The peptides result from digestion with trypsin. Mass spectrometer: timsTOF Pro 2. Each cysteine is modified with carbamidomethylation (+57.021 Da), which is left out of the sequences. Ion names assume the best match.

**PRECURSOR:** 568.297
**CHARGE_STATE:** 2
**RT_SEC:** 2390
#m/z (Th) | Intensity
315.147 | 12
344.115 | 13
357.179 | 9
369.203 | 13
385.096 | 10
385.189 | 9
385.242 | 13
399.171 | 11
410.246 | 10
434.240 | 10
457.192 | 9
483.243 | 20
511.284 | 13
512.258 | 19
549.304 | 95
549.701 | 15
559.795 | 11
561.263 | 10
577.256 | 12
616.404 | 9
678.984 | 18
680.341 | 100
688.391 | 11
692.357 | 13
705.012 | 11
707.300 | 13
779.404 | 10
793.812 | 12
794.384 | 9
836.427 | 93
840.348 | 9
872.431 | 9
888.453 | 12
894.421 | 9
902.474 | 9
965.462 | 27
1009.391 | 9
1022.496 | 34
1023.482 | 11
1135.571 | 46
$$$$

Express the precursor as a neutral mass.
First m/z − 1.00728, then × 2: 1134.579 Da.

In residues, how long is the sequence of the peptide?
It contains 11 residues.

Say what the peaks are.
y_5 549.304 | y_6 680.341 | y_7 779.404 | y_8 836.427 | y_9 965.462 | y_9^2 483.243 | y_10 1022.496 | b_4 357.179 | y_4-H2O 434.240 | parent 1135.571 | int. GVMP 385.189

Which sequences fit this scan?
LGEGVMPASFK
Confidence in the match: 0.99
Runners-up: none found

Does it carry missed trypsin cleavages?
Count: 0.

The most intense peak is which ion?
The ion observed at m/z 680.341 is y_6. It represents the last 6 residues (MPASFK), charge 1+.